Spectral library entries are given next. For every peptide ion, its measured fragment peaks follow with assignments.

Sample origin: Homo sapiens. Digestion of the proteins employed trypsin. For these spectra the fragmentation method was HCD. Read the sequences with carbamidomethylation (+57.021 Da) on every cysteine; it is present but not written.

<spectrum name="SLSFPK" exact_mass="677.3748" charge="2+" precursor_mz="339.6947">
<productMz>110.071 116.071 120.081 128.106 129.102 130.086 134.993 136.076 147.113 157.097 173.128 175.087 175.119 185.091 191.118 201.124 207.112 208.061 226.155 235.119 244.165 256.003 267.122 283.024 284.008 288.202 296.182 312.145 323.111 391.233 413.810 478.265 494.306 573.336 591.354</productMz>
<RelativeIntensity>23 13 104 21 122 16 14 11 84 57 999 10 23 13 19 127 62 11 125 21 777 14 14 66 28 22 18 18 11 58 12 456 61 15 23</RelativeIntensity>
<assignment>"" "" "immonium F" "" "y1-H2O" "y1-NH3" "" "" "y1" "" "a2" "" "" "" "" "b2" "" "" "y2-H2O" "" "y2" "" "" "" "" "" "y5^2" "" "" "y3" "" "y4" "" "y5-H2O" "y5"</assignment>
</spectrum>
P(correct): 98%

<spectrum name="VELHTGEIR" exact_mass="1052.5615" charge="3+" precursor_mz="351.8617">
<productMz>110.072 113.060 120.081 129.102 130.087 136.076 147.113 158.093 166.062 175.120 178.135 197.129 201.124 210.143 215.140 223.156 229.119 234.124 239.115 243.134 246.182 251.105 251.151 266.978 271.176 274.980 283.025 284.008 288.119 288.204 295.012 305.993 308.989 316.903 334.189 334.912 347.686 347.727 356.691 362.182 377.223 380.194 395.717 404.228 406.497 407.168 413.234 417.246 423.227 425.177 447.275 459.744 463.232 468.750 474.268 477.756 520.256 557.305 575.316 585.301 649.295 667.306 694.367 712.375</productMz>
<RelativeIntensity>512 24 34 64 30 67 122 38 92 206 24 62 303 84 200 70 71 95 68 28 30 136 361 30 30 27 28 135 26 518 243 125 72 78 38 152 730 29 613 145 23 147 27 214 59 27 115 23 26 63 32 276 35 400 429 162 27 74 999 133 86 31 33 258</RelativeIntensity>
<assignment>"immonium H" "" "" "" "" "" "" "y1-NH3" "" "y1" "" "" "a2" "" "int EL-CO" "int LH-CO" "b2" "" "int HT" "int EL" "" "" "int LH" "" "y2-NH3" "" "" "" "int TGE" "y2" "" "" "" "" "" "" "y6-H2O^2" "" "y6^2" "int ELH-H2O" "" "int ELH" "" "y7-H2O^2" "" "" "y7^2" "y3" "" "int HTGE" "" "" "" "y8-H2O^2" "y4" "y8^2" "" "y5-H2O" "y5" "" "" "" "y6-H2O" "y6"</assignment>
</spectrum>
P(correct): 99%